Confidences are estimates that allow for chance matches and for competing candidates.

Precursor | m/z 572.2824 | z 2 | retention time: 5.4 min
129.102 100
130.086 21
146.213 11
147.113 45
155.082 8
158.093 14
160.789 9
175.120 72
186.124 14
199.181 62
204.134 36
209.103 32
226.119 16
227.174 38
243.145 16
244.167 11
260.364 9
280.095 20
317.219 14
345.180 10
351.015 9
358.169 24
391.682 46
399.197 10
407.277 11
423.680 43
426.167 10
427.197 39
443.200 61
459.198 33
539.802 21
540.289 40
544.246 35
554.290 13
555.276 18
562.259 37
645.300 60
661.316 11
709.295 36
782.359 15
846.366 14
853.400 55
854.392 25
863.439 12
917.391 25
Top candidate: IIAHM[Oxidation]SANDR, 0.99
Chemical formula: C46H78N16O16S | Mass error: +0.0 ppm | Matched intensity: 44% | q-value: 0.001 | Residues whose order the peaks leave open: S6-D9
Assigned peaks:
* 175.120 = y1
* 562.259 = y5
* 709.295 = y6
* 423.680 = y7²⁺
* 917.391 = y8
* 459.198 = y8²⁺
* 227.174 = b2
* 158.093 = y1-NH3
* 544.246 = y5-H2O
* 645.300 = y6-CH4SO
* 782.359 = y7-CH4SO
* 391.682 = y7-CH4SO²⁺
* 427.197 = y8-CH4SO²⁺
* 199.181 = a2

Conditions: In terms of species, the sample is from Arabidopsis thaliana. The study examines how Rubisco large subunit (RbcL) in Arabidopsis is processed at its N-terminus by chloroplast aminopeptidases (MetAP1C, AMPP2) and the acetyltransferase GNAT7. It asks how disrupting this pathway affects Rubisco assembly, stimulation and stability. This dataset is a quantitative proteome analysis related to AMPP2. The sample was digested using trypsin. The instrument in this experiment was Orbitrap Exploris 480; ions were fragmented by HCD.